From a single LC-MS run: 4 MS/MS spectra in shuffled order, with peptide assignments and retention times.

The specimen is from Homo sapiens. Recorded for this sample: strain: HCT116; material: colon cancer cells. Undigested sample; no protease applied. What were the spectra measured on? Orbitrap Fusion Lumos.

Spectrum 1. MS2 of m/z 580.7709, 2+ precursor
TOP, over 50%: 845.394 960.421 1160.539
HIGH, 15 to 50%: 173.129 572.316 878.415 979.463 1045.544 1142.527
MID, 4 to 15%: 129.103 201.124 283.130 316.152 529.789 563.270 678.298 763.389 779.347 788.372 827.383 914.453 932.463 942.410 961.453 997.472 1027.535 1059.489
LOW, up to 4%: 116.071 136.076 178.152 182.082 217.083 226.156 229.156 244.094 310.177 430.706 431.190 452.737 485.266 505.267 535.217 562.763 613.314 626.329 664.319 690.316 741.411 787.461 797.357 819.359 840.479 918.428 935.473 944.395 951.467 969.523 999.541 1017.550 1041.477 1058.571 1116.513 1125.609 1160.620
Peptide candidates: {"TVDGPRHDTY": "confident, 99%"}
Marked peaks: imm. Y at 136.08 | a2 at 173.13 | y1 at 182.08 | b2 at 201.12 | int(DT) at 217.08 | y2 at 283.13 | b3 at 316.15 | b8-18^2 at 430.71 | y4 at 535.22 | b6 at 626.33 | b7 at 763.39 | y6 at 788.37 | y7-18 at 827.38 | y7 at 845.39 | b8 at 878.42 | y8-18 at 942.41 | a9 at 951.47 | y8 at 960.42 | b9-18 at 961.45 | b9 at 979.46 | y9-18 at 1041.48 | y9 at 1059.49 | precursor at 1160.54
Eluted at 28.4 min

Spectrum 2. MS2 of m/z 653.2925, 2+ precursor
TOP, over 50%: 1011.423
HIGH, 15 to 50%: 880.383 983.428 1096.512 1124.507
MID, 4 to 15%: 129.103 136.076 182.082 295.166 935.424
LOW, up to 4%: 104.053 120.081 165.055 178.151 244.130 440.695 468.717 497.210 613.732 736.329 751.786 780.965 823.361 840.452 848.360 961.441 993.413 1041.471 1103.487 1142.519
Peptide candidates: {"YTERDASGMLY": "confident, 99%"}
Marked peaks: imm. M at 104.05 | imm. Y at 136.08 | y1 at 182.08 | y2 at 295.17 | b8^2 at 440.70 | b9-18^2 at 497.21 | b6 at 736.33 | b7 at 823.36 | b8 at 880.38 | a9 at 983.43 | b9-18 at 993.41 | b9 at 1011.42 | y9 at 1041.47 | a10 at 1096.51 | b10 at 1124.51 | y10 at 1142.52
Eluted at 53.7 min

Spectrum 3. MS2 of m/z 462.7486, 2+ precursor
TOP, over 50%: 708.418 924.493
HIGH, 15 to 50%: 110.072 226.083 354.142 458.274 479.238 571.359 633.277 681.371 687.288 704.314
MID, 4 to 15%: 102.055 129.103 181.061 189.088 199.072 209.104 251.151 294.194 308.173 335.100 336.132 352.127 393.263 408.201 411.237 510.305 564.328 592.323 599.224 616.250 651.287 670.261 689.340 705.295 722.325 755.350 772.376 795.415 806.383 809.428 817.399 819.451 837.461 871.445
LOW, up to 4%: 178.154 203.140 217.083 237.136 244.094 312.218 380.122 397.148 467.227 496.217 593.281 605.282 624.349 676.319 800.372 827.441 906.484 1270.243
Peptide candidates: {"SEHLSVRP": "confident, 99%"}
Marked peaks: imm. E at 102.06 | imm. H at 110.07 | a2 at 189.09 | b2-18 at 199.07 | b2 at 217.08 | b3-18 at 336.13 | b3 at 354.14 | y4 at 458.27 | b4 at 467.23 | y5 at 571.36 | y6 at 708.42 | b7 at 809.43 | y7-18 at 819.45 | y7 at 837.46 | precursor at 924.49
Eluted at 31.2 min

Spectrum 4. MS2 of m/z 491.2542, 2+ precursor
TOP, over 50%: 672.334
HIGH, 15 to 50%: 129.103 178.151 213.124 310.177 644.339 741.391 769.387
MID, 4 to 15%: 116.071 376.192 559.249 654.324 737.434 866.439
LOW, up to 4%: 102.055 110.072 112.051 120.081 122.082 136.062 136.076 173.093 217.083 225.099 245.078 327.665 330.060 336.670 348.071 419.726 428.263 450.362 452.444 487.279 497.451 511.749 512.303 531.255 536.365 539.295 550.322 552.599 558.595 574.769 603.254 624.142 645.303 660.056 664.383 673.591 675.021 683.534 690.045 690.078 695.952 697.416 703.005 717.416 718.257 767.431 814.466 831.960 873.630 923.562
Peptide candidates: {"DEARSLPPP": "confident, 98%"}
Marked peaks: imm. E at 102.06 | y1 at 116.07 | y2 at 213.12 | a2 at 217.08 | b2 at 245.08 | y3 at 310.18 | b6-18^2 at 327.67 | b6^2 at 336.67 | b7-18^2 at 376.19 | int(ARSL) at 428.26 | a5 at 531.26 | b5 at 559.25 | a6 at 644.34 | b6-18 at 654.32 | b6 at 672.33 | y7 at 737.43 | a7 at 741.39 | b7 at 769.39 | b8 at 866.44
Eluted at 40.4 min